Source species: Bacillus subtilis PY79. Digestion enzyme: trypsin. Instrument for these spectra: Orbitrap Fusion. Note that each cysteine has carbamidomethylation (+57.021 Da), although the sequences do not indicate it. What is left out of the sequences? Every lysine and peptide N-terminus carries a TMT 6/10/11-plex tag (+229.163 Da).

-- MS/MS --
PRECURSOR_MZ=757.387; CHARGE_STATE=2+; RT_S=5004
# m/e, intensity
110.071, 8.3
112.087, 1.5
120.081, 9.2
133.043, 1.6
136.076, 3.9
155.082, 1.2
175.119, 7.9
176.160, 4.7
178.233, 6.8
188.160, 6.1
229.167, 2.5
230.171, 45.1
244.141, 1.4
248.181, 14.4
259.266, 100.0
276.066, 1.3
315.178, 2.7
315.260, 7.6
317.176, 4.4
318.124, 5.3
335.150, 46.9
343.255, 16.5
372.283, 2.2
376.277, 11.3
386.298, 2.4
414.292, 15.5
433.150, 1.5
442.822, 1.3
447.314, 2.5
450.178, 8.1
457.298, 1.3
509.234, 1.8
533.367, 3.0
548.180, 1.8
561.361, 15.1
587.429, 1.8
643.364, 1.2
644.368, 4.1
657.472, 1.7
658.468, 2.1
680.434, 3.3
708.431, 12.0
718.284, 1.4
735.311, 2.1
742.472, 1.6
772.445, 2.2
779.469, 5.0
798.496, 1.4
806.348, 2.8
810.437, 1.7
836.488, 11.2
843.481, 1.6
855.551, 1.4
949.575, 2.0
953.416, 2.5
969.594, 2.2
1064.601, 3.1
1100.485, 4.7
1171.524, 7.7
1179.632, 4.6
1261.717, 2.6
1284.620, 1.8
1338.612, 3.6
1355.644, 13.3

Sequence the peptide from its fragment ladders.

The precursor m/z of 757.387 at charge 2+ translates to a neutral mass of 1512.759 Da.

y ladder from the C-terminus, baseline water + proton = 19.018:
y1 175.119: +156.101 = R
y2 335.150: +160.031 = C(+57.02)
y3 450.178: +115.028 = a gap consistent with D
y(n) 735.311: +285.133 = a gap, perhaps E + R, or V + W
y(n) 806.348: +71.037 = A
y(n) 953.416: +147.068 = F
y(n) 1100.485: +147.069 = F
y(n) 1171.524: +71.039 = A
The last y ion falls 342.24 short of MH+, which corresponds to L/I with the terminal +229.16

From the N-terminus, the b series, with one proton (1.007) as its origin:
b1 343.255: +342.248 = L/I with the terminal +229.16
b2 414.292: +71.037 = A
b3 561.361: +147.069 = F
b4 708.431: +147.070 = F
b5 779.469: +71.038 = A
b6 836.488: +57.019 = G
b7 949.575: +113.087 = L/I
b8 1064.601: +115.026 = D
b9 1179.632: +115.031 = a gap consistent with D
Delta (MH+ - H2O - last b): 316.12 = a gap, perhaps C(+57.02) + R

So far the sequence reads LAFFAGLD[gap 115.031]CR, with masses in place of the unread parts. L = Leu or Ile.

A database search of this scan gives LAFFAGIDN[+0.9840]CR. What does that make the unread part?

- N[+0.9840]: calculated 115.027, observed 115.031
Whole peptide: calculated 1512.760 Da, measured 1512.759.

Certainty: 99%
Matched peaks: 112.09: immonium R-NH3, 120.08: immonium F, 133.04: immonium C(cam), 175.12: y1, 230.17: whole tag, 276.07: int(N[+0.9840]C), 315.26: a1, 318.12: y2-NH3, 335.15: y2, 343.26: b1, 386.30: a2, 414.29: b2, 433.15: y3-NH3, 450.18: y3, 533.37: a3, 548.18: y4-NH3, 561.36: b3, 680.43: a4, 708.43: b4, 718.28: y6-NH3, 735.31: y6, 779.47: b5, 806.35: y7, 836.49: b6, 949.58: b7, 953.42: y8, 1064.60: b8, 1100.49: y9, 1171.52: y10, 1179.63: b9